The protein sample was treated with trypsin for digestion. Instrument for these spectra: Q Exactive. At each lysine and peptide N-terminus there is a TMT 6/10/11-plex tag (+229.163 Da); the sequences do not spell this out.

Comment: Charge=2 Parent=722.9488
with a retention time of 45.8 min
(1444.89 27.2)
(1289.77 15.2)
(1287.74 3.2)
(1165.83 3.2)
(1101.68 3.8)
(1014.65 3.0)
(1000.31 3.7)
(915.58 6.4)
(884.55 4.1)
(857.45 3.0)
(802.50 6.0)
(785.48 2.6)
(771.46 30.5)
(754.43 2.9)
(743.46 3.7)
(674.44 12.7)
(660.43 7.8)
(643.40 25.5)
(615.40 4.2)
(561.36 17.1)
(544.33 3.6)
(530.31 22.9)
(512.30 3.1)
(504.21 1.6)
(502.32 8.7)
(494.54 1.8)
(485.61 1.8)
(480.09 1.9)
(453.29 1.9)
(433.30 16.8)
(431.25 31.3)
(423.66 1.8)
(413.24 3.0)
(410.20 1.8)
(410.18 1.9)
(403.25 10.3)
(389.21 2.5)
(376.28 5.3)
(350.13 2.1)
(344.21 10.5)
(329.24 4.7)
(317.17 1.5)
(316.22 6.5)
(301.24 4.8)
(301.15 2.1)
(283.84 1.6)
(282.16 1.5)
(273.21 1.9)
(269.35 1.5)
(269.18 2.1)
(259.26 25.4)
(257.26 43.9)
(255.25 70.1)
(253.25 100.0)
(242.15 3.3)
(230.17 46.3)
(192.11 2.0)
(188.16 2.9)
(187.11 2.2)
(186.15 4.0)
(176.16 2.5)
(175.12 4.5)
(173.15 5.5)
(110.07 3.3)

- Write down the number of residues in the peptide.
  Number of residues: 9.

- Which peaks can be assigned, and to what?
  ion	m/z
y1 +K	376.28
y2 +G	433.30
y3 +Q	561.36
y4 +I	674.44
y5 +Q	802.50
y6 +L	915.58
y7 +V	1014.65
y8 +S	1101.68
b1 +N	344.21
b2 +S	431.25
b3 +V	530.31
b4 +L	643.40
b5 +Q	771.46
b6 +I	884.55
y3-NH3	544.33
y5-NH3	785.48
b2-H2O	413.24
b3-H2O	512.30
b5-NH3	754.43
a1	316.22
a2	403.25
a3	502.32
a4	615.40
a5	743.46
parent	1444.89
whole tag	230.17

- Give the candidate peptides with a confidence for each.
  NSVLQIQGK
Assignment confidence: near certain, 99%